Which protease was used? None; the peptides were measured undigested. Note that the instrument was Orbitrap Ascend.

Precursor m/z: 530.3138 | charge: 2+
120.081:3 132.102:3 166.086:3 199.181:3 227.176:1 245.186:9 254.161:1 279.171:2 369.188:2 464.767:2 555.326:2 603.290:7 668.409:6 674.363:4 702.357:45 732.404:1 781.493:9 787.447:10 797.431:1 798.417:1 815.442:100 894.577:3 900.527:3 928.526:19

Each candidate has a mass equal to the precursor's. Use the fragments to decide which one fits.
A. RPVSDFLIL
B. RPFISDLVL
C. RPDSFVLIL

C, sequence RPDSFVLIL.

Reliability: confident, 99%
Fragment assignments:
immonium F	120.081
y1	132.102
y2-18	227.176
y2	245.186
b2	254.161
b3	369.188
b8^2	464.767
b5	603.290
a6	674.363
b6	702.357
a7	787.447
b7-18	797.431
b7-17	798.417
b7	815.442
a8	900.527
b8	928.526